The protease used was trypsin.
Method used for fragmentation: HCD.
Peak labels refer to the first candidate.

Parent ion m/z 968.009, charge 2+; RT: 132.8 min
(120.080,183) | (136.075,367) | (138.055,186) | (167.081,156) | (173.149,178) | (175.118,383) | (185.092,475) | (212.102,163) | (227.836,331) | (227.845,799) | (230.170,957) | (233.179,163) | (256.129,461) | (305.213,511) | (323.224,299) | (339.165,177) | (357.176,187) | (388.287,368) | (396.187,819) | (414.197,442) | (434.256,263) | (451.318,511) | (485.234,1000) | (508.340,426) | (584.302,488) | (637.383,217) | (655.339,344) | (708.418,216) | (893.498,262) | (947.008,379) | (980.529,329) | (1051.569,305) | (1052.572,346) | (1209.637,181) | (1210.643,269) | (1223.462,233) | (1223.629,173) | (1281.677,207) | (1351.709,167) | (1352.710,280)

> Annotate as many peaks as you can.
- 451.318: y1 +K(+304.21)
- 508.340: y2 +G
- 637.383: y3 +E
- 708.418: y4 +A
- 893.498: y6 +GQ
- 980.529: y7 +S
- 1051.569: y8 +A
- 1209.637: y10 +SA
- 1351.709: y12 +AA
- 185.092: b2 +(+42.01)-AA
- 256.129: b3 +A
- 357.176: b4 +T
- 414.197: b5 +G
- 485.234: b6 +A
- 584.302: b7 +V
- 655.339: b8 +A
- 167.081: b2-H2O
- 339.165: b4-H2O
- 396.187: b5-H2O
- 305.213: intact tag
- 1052.572: y8 M+1
- 1210.643: y10 M+1

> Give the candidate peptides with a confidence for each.
(+42.01)-AAATGAVAASAASGQAEGK(+304.21) (firm, 99%)